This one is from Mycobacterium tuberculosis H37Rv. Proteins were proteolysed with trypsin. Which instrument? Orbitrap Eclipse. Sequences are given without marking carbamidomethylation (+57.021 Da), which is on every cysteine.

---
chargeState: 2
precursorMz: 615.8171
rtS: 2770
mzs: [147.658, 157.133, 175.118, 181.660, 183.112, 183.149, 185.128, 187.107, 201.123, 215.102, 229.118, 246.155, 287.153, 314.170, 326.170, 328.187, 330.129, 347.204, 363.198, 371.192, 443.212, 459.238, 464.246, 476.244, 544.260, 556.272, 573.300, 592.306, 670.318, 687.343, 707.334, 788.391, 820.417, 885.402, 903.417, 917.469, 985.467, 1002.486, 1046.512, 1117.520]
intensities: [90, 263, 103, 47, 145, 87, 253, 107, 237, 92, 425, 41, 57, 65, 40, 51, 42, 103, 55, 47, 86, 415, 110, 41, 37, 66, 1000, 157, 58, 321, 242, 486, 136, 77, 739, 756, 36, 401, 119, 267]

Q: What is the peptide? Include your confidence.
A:
  LAEPLDQTTSR (good)

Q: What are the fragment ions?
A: {"157.133": "a2", "175.118": "y1", "185.128": "b2", "314.170": "b3", "326.170": "internal-PLD", "363.198": "y3", "459.238": "y8 2+", "464.246": "y4", "592.306": "y5", "707.334": "y6", "820.417": "y7", "917.469": "y8", "1046.512": "y9"}
Another precursor seems to contribute: LDVDTNPETAR/2 at m/z 615.80, with b2 229.118, y2 246.155, b3 328.187, y3 347.204, b4 443.212, y4 476.244, b5 544.260, y5 573.300, y6 687.343, y7 788.391, y8 903.417, y9 1002.486, y10 1117.520